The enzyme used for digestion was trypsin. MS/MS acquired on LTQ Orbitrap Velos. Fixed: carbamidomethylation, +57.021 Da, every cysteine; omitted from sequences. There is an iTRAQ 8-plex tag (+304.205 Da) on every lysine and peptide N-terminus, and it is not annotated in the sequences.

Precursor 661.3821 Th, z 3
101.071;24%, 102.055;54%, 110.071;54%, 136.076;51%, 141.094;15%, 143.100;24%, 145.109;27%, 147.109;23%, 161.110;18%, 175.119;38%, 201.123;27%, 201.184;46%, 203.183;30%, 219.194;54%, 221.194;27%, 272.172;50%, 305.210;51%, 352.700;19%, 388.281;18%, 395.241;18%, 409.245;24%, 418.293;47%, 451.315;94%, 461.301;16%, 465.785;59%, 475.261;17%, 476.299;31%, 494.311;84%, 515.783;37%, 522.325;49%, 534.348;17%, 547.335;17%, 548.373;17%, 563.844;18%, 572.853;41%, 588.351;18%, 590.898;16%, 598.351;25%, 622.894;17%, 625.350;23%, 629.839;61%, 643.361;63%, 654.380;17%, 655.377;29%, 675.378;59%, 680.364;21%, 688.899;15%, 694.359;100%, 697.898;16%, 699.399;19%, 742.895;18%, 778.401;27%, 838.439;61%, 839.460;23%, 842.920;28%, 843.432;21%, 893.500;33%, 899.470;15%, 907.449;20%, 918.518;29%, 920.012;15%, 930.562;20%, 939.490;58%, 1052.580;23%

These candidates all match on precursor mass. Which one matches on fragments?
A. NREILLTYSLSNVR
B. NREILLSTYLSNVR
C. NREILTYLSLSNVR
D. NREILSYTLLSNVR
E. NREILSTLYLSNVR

Answer: A, NREILLTYSLSNVR. b and y ion matches: 15 for A, 11 for B, 11 for C, 9 for D and 9 for E.

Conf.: high, 99%
Identified fragments: 102.055 imm E; 136.076 imm Y; 175.119 y1; 305.210 cleaved tag; 352.700 b3 2+; 409.245 b4 2+; 465.785 b5 2+; 475.261 y4; 522.325 b6 2+; 563.844 b7-H2O 2+; 572.853 b7 2+; 588.351 y5; 654.380 b8 2+; 655.377 parent-H2O 3+; 675.378 y6; 688.899 b9-H2O 2+; 697.898 b9 2+; 838.439 y7; 930.562 b5; 939.490 y8; 1052.580 y9